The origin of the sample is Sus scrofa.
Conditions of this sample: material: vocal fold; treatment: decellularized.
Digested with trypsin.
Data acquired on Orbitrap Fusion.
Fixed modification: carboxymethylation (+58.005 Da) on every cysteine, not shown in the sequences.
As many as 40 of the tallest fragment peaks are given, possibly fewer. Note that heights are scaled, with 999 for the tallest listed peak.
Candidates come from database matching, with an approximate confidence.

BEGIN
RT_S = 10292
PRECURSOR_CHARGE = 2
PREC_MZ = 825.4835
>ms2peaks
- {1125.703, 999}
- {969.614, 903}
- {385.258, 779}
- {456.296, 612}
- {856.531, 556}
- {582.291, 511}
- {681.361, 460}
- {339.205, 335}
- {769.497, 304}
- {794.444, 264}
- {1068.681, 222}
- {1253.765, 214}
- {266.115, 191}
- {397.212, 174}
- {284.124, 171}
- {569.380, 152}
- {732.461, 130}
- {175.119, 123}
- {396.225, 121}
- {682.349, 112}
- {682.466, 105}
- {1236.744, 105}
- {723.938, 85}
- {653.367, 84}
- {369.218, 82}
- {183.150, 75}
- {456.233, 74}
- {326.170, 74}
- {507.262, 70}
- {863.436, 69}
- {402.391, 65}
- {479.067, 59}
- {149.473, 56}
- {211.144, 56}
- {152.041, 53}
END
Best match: (+27.99)-ASPLQGVLSSLLAPLR
Reliability: favoured
Other contenders: AS(+27.99)PLQGVLSSLLAPLR [outside chance]
Same sequence; the site is what is uncertain.
Observed mass: 1648.952 Da
What each peak is (first sequence):
1125.70 → y11
969.61 → y9
385.26 → y3
456.30 → y4
856.53 → y8
582.29 → b6
681.36 → b7
339.21 → int(PLQ)
769.50 → y7
794.44 → b8
1068.68 → y10
1253.77 → y12
266.12 → b3-H2O
397.21 → b4
284.12 → b3
569.38 → y5
732.46 → y14^2
175.12 → y1
396.23 → int(PLQG)
682.47 → y6
1236.74 → y12-NH3
723.94 → y14-NH3^2
653.37 → a7
369.22 → a4
183.15 → int(PL-CO)
507.26 → b5-H2O
211.14 → int(PL)